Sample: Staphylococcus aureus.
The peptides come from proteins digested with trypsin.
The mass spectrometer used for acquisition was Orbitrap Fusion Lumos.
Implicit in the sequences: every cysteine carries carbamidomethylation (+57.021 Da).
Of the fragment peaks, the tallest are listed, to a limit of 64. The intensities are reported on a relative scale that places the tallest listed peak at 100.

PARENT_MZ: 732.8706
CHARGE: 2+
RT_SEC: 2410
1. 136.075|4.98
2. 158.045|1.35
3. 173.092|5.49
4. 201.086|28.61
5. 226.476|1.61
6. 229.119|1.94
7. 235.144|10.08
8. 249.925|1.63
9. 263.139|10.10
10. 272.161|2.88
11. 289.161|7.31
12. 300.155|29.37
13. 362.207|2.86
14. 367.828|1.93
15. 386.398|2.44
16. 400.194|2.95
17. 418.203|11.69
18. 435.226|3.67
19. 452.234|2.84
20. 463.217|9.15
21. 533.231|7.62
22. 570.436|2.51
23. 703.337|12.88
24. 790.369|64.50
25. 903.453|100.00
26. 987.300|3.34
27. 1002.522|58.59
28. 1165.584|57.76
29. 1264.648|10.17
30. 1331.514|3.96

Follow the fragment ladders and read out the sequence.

From precursor m/z 732.8706 and charge 2+, the neutral mass comes to 1463.727 Da.

y series, read from the C-terminus, starting from water plus a proton (19.018):
y? 289.161: +270.143 = perhaps N + R (order unknown)
y? 418.203: +129.042 = E
y? 533.231: +115.028 = D
y? 703.337: +170.106 = perhaps A + V, or G + L/I (order unknown)
y? 790.369: +87.032 = S
y? 903.453: +113.084 = L/I
y? 1002.522: +99.069 = V
y? 1165.584: +163.062 = Y
y? 1264.648: +99.064 = V
The gap from the last y ion to the whole peptide (MH+) is 200.09, which corresponds to perhaps A + E (order unknown)

The b-ion series, read from the N-terminus, with a start of 1.007 (one proton):
b2 201.086: +200.079 = perhaps A + E (order unknown)
b3 300.155: +99.069 = V
b4 463.217: +163.062 = Y

Putting the steps together: {200.079}VYVLS{170.106}DE{270.143}. This is not a full sequence. L = Leu or Ile.

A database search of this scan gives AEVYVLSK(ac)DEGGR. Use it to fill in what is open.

200.079: AE, 200.080 by calculation
170.106: K(ac), 170.106 by calculation
270.143: GGR, 270.144 by calculation
Its calculated mass is 1463.726 Da, and the precursor gives 1463.727.

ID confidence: strong, 90%
Fragment ions:
mz,ion
289.161,y3
418.203,y4
533.231,y5
703.337,y6
790.369,y7
903.453,y8
452.234,y8++
1002.522,y9
1165.584,y10
1264.648,y11
201.086,b2
300.155,b3
463.217,b4
400.194,y4-H2O
173.092,a2
272.161,a3
435.226,a4
229.119,internal EV
235.144,internal VY-CO
263.139,internal VY
362.207,internal VYV
136.075,immonium Y